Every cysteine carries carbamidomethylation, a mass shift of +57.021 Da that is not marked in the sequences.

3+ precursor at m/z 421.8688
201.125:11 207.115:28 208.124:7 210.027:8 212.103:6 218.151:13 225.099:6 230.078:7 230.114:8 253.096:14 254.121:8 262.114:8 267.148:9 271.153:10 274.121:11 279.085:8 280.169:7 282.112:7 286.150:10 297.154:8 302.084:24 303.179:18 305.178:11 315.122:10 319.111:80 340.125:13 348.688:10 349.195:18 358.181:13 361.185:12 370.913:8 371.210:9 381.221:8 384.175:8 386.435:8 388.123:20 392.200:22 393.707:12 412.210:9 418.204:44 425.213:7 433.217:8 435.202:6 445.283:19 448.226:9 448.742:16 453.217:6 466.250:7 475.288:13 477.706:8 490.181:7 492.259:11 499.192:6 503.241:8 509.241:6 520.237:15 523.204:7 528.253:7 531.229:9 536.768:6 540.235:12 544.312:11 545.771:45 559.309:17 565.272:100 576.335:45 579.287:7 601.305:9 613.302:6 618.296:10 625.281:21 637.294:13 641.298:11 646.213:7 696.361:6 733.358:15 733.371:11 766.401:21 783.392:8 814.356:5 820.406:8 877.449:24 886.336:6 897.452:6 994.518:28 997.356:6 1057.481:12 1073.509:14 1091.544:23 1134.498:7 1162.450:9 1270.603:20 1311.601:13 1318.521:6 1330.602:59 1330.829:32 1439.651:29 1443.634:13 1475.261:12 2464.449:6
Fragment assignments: 303.179 (y2 +QR); 579.287 (y4 +EF); 733.358 (y6 +PG); 820.406 (y7 +S); 545.771 (y9 2+ +NR); 531.229 (b4); 814.356 (b7 +PGE); 286.150 (y2-NH3); 433.217 (y3-NH3); 618.296 (y5-H2O); 358.181 (y6-H2O 2+); 1073.509 (y9-NH3); 536.768 (y9-H2O 2+); 503.241 (a4)
Sequence: [+42.0106]-MNRSPGEFQR [probable]
Mods: acetylation on the N-terminus
Error: +1.6 ppm
Intensity explained: 12%
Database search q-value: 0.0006
Protein match: Prohibitin-2 (PHB2, P50085)
Neutral mass: 1262.585 Da

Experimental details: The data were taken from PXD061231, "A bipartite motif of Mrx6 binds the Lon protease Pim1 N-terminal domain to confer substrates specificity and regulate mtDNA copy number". The sample was sourced from Saccharomyces cerevisiae. Sample conditions: material: mitochondria. Proteolytic enzyme: trypsin. The data come from impact II. Processing: isotope clusters collapsed and converted to charge 1; other peaks left as measured.